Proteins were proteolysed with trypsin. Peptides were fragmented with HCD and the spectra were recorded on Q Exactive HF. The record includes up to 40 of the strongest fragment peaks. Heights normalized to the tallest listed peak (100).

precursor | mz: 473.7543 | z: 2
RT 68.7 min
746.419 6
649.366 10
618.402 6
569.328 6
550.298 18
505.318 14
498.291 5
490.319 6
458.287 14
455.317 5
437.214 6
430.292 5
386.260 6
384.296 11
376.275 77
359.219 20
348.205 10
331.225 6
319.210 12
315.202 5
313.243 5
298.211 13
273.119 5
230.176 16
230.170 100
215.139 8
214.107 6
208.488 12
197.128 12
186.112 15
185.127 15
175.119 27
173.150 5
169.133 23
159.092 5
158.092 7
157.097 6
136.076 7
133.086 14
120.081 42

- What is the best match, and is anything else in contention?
  [+42.0106]-SAPVIFDR [high]

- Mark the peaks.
  * 120.081 = Imm-F
* 158.092 = y1-NH3
* 175.119 = y1
* 273.119 = y2-NH3
* 437.214 = y3
* 550.298 = y4
* 649.366 = y5
* 746.419 = y6

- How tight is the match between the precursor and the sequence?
  The expected m/z is 473.7533, making the error +2.2 ppm.

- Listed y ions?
  y1, y3, y4, y5 and y6.